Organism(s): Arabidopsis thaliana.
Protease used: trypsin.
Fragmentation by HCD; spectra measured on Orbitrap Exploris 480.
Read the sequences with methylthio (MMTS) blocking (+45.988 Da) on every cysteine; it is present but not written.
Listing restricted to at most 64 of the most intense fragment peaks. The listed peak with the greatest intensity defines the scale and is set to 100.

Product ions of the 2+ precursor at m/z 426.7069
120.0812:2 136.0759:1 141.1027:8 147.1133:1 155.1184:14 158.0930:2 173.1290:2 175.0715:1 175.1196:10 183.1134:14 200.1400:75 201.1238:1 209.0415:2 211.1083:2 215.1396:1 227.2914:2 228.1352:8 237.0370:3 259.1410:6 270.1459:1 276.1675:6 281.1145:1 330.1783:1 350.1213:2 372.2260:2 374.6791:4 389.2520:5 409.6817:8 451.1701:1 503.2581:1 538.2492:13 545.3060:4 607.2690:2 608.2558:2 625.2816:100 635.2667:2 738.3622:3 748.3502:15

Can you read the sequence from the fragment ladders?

Neutral mass 851.399 Da (precursor m/z 426.7069, 2+).

y ions, from the C-terminus, starting at water plus a proton (19.018):
y1 175.1196: +156.1018 = R
y2 276.1675: +101.0479 = T
y3 389.2520: +113.0845 = L/I
y4 538.2492: +148.9972 = C(+45.99)
y5 625.2816: +87.0324 = S
y6 738.3622: +113.0806 = L/I
Spacing between the final y ion and MH+: 114.04 = N

NISCLTR, calculated mass 851.399 Da, is the peptide that was matched. Note that the steps do not separate L from I.

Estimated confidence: confident
Matched peaks:
y5: 625.2816
a2: 200.1400
int. IS-H2O: 183.1134
y4: 538.2492
y1: 175.1196
b2: 228.1352
y2-NH3: 259.1410
y2: 276.1675
y3: 389.2520
y6: 738.3622
int. SC: 237.0370
y3-NH3: 372.2260
y5-H2O: 607.2690
y5-NH3: 608.2558
int. ISC: 350.1213
b2-NH3: 211.1083
int. IS-CO: 173.1290
y1-NH3: 158.0930
int. SC-CO: 209.0415
int. SCLT: 451.1701
int. IS: 201.1238
int. LT: 215.1396